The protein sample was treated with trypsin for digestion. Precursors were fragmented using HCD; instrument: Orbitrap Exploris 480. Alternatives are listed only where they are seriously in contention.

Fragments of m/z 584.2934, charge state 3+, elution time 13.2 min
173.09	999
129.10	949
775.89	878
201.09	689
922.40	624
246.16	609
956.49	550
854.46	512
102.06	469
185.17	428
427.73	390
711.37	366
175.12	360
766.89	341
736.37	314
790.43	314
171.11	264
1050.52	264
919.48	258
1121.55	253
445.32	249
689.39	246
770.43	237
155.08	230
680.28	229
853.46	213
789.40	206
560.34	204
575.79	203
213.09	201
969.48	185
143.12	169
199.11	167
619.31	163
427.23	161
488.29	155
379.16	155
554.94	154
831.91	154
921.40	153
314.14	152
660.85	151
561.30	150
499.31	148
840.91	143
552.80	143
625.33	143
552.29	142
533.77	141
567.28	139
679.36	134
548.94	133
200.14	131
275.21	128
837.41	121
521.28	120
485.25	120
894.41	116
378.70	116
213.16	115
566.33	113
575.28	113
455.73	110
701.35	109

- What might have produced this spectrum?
  AEETAKAMETEDGLKK (99%)

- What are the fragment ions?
  imm. E = 102.06, y1-H2O = 129.10, a2 = 173.09, b2 = 201.09, y2 = 275.21, y4 = 445.32, y5 = 560.34, y11(2+) = 625.33, y12(2+) = 660.85, y6 = 689.39, b7 = 701.35, y13(2+) = 711.37, y14-H2O(2+) = 766.89, y14(2+) = 775.89, y7 = 790.43, y15-NH3(2+) = 831.91, y8 = 919.48, y9 = 1050.52, y10 = 1121.55

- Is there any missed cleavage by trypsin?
  The chain stayed uncut after K6 and K15, which makes 2.